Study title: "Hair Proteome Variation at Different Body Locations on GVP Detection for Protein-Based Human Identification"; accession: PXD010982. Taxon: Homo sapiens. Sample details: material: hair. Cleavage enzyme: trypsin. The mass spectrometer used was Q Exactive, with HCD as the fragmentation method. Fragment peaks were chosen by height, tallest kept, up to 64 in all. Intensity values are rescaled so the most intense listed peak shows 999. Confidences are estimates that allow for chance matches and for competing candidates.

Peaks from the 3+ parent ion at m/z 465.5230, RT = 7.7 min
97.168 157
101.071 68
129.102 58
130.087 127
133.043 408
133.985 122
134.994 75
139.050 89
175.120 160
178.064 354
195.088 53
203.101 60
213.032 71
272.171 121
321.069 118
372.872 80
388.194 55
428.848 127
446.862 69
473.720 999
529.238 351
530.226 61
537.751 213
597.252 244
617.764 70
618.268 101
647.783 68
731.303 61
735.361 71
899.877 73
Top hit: C[+57.0215]C[+57.0215]QPTC[+57.0215]C[+57.0215]RPR [99%]
PTMs: carbamidomethylation on C1, carbamidomethylation on C2, carbamidomethylation on C6 and carbamidomethylation on C7 | Elemental formula: C51H87N21O17S4 | Bonds covered: 5 of 9 | Taxon: Homo sapiens
Ion assignments:
- Q immonium, 101.07
- a1+, 133.04
- y1+, 175.12
- y2+, 272.17
- b2+, 321.07
- y7++, 473.72
- y8-NH3++, 529.24
- y8++, 537.75
- y9++, 617.76
- y9++ M+1, 618.27
- y5-NH3+, 731.30